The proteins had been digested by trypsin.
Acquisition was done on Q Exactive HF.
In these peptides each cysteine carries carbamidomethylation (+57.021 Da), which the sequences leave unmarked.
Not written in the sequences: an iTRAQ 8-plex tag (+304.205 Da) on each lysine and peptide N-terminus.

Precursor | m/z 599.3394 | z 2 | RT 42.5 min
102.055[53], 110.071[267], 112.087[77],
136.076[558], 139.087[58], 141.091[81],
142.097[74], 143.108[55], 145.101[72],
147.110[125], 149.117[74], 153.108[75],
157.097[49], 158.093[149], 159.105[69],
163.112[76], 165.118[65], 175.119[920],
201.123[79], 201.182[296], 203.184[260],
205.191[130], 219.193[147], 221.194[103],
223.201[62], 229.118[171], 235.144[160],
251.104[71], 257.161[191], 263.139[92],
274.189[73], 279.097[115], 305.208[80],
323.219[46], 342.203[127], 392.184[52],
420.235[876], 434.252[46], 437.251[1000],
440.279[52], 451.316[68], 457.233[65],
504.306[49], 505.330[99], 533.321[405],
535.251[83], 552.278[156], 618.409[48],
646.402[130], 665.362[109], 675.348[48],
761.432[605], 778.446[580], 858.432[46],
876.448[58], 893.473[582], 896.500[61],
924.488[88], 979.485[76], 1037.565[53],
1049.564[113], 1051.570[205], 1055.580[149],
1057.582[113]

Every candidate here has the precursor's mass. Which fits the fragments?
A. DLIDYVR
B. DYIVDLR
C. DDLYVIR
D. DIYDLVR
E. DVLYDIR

It is A, DLIDYVR.

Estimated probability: 99%
Annotation:
mz,ion
437.251,y3
175.119,y1
420.235,b1
761.432,b4
778.446,y6
136.076,immonium Y
533.321,b2
257.161,y2-NH3
229.118,internal ID
235.144,internal YV-CO
552.278,y4
158.093,y1-NH3
646.402,b3
342.203,internal LID
279.097,internal DY
665.362,y5
505.330,a2
263.139,internal YV
924.488,b5
535.251,y4-NH3
201.123,internal ID-CO
112.087,immonium R-NH3
274.189,y2
251.104,internal DY-CO
896.500,a5
392.184,internal IDY
618.409,a3